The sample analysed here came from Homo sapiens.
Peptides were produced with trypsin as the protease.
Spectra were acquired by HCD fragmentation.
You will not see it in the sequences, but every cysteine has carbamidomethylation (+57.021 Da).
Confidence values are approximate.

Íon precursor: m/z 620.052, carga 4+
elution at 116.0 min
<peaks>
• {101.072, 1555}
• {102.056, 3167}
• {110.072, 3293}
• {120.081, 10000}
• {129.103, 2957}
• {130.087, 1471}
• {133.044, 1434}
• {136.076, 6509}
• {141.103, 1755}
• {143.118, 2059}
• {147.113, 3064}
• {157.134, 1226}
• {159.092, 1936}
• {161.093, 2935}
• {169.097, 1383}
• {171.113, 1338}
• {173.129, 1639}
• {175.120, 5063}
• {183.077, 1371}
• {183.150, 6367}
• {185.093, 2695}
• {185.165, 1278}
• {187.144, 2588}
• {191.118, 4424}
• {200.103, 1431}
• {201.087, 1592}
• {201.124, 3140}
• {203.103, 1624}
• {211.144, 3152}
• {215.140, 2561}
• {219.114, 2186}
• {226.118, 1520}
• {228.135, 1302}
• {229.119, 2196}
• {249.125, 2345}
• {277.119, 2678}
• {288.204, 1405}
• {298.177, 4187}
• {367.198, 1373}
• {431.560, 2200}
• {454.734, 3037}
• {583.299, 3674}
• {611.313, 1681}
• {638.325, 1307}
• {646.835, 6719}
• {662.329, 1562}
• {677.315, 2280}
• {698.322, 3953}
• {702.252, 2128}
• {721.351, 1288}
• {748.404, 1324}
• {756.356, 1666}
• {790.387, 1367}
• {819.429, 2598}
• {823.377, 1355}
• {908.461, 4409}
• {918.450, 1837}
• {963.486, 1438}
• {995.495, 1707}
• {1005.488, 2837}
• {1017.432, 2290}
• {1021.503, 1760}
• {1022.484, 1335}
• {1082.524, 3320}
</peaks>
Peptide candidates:
  TTLPQDCSNPAPLSSPLN(deam)GVHDR, probability 0.90
PTMs: deamidation on N18
Elemental formula: C103H165N31O38S
Order not fixed by the main ion series: L3-N9, P10-A11, P12-L13, P16-L17, G19-D22
What each peak is:
175.120: y(1)
583.299: y(5)
698.322: y(6)
908.461: y(8)
454.734: y(8)^2
995.495: y(9)
1082.524: y(10)
646.835: y(12)^2
431.560: y(12)^3
203.103: b(2)
1017.432: b(9)
185.093: b(2)-H2O
298.177: b(3)-H2O
702.252: internal PQDCSN
101.072: Q immonium
110.072: H immonium
133.044: C(cam) immonium